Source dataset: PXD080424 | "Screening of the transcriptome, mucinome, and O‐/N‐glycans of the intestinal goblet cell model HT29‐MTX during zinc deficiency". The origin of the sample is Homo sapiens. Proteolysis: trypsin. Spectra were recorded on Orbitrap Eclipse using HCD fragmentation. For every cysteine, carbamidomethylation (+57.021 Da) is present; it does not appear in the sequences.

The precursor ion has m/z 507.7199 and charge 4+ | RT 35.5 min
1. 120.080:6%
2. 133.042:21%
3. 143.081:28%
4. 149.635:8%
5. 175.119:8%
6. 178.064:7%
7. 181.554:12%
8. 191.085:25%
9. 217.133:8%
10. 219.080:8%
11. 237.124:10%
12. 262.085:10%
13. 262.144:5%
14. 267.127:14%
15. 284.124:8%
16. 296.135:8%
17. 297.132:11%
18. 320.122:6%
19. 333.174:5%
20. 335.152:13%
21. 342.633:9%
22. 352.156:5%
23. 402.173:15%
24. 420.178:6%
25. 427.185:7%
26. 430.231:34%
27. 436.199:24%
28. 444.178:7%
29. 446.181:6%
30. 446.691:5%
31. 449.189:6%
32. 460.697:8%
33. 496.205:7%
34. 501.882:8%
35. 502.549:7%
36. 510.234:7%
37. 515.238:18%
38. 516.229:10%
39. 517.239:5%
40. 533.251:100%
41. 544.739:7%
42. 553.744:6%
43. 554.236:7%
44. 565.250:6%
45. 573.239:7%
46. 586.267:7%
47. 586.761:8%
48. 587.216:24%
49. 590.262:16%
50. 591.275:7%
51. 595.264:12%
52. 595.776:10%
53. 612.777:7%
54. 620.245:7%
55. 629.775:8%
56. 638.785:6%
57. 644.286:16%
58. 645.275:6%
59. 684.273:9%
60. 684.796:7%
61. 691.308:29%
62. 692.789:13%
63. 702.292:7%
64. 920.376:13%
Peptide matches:
1. SMTYHYHVSTCQPTCR - very strong
Modified residues: only the fixed ones
Formula: C84H126N26O27S3
From protein: Mucin-5AC (MUC5AC, P98088)
Organism: Homo sapiens
Observed mass: 2026.850 Da
Matched peaks: 175.119 y1; 335.152 y2; 436.199 y3; 533.251 y4; 267.127 y4++; 219.080 b2; 320.122 b3; 620.245 b5; 920.376 b7; 460.697 b7++; 510.234 b8++; 553.744 b9++; 684.273 b11++; 565.250 b14+++; 515.238 y4-H2O; 516.229 y4-NH3; 644.286 y5-NH3; 402.173 y6-H2O++; 496.205 y8-H2O++; 544.739 b9-H2O++; 595.264 b10-H2O++; 191.085 a2; 262.085 internal TC; 133.042 imm(C(cam))
Likely interfering peptide: TGHMCPFTCPADK [z=3] - 296.135 b3; 430.231 y4; 590.262 y5; 691.308 y6